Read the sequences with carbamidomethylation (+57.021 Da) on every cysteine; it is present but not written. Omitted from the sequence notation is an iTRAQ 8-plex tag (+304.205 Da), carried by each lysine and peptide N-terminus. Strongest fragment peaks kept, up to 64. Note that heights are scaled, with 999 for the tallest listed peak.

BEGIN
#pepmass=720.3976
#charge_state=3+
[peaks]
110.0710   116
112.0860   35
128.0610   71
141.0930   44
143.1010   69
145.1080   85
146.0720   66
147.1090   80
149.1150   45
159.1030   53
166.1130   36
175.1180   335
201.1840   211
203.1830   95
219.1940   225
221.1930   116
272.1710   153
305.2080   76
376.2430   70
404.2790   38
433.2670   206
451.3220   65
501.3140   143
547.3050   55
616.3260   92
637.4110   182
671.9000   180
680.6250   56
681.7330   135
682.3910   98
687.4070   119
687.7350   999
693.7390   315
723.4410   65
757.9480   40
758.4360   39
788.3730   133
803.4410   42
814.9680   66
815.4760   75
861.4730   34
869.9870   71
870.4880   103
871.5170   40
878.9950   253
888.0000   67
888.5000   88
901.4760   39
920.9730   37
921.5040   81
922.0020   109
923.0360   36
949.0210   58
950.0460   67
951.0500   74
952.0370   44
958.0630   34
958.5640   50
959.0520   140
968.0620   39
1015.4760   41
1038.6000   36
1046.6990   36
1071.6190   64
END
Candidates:
  QNS(+79.97)GDINLKGGLVR: secure
Elemental formula: C75[13C]14H156N27[15N]2O30P; Precursor mass error: -0.5 ppm; Cleavages seen: 7 of 13; Source protein: GH16 domain-containing protein (PTTT1_LOCUS50742, A0A8J9SX03); Residues: 99-112; Taxon: Phaeodactylum tricornutum; Stretches of unproven order: G4-D5, I6-N7, L8-K9, G10-V13
Ions assigned: 112.0860 (immonium R-NH3); 175.1180 (y1); 433.2670 (b1); 501.3140 (y5); 547.3050 (b2); 616.3260 (b3-H3PO4); 637.4110 (y9(2+)); 687.7350 (precursor-H3PO4(3+)); 723.4410 (y11(2+)); 757.9480 (y12-H3PO4(2+)); 788.3730 (b5-H3PO4); 814.9680 (y13-H3PO4(2+)); 815.4760 (y13-H3PO4(2+) iso1); 901.4760 (b6-H3PO4); 1046.6990 (y7)

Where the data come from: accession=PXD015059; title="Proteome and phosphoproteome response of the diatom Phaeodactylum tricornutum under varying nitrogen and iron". The analysed material came from Phaeodactylum tricornutum. Sample conditions: material: cells. The protease here was trypsin. MS instrument: LTQ Orbitrap Velos.